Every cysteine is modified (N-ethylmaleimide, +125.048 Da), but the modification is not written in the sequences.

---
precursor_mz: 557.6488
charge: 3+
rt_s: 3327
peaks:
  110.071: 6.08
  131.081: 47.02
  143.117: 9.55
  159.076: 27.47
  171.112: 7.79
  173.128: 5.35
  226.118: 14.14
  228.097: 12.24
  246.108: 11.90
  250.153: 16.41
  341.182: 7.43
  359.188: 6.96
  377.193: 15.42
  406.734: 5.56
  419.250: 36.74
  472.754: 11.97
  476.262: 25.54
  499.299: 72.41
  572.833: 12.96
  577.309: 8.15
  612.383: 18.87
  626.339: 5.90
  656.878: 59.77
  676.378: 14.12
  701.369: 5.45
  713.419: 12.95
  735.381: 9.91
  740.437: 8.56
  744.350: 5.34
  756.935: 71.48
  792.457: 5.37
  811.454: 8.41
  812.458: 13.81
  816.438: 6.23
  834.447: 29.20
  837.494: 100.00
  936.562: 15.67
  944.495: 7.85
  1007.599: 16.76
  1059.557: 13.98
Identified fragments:
mz,ion
499.299,y4
250.153,y4(2+)
612.383,y5
740.437,y6
837.494,y7
419.250,y7(2+)
936.562,y8
1007.599,y9
572.833,y10(2+)
656.878,y12(2+)
713.419,y13(2+)
756.935,y14(2+)
792.457,y15(2+)
159.076,b2
246.108,b3
359.188,b4
735.381,b8
834.447,b9
1059.557,b11
228.097,b3-H2O
341.182,b4-H2O
816.438,b9-H2O
626.339,b13-H2O(2+)
131.081,a2
143.117,AV-CO internal
171.112,AV internal
226.118,PQ internal
377.193,PAHA internal
476.262,PAHAV internal
110.071,imm H
Sequences that fit:
  SASLPAHAVPQLPQVR, probability 99%
Mods: none | Molecular formula: C74H123N23O21 | Share of listed intensity explained: 89% | Bonds covered: 11 of 15 | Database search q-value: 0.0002 | Observed mass: 1669.925 Da | Stretches of unproven order: P5-A6, P13-R16

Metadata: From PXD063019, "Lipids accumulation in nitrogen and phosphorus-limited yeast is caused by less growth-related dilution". Species listed for the study: Yarrowia lipolytica and Rhodotorula toruloides. Conditions of this sample: strain: IFO0880; material: cells; method: label-free data-dependent acquisition, Orbitrap Fusion Lumos. The sample was digested using trypsin. Precursors were fragmented using HCD.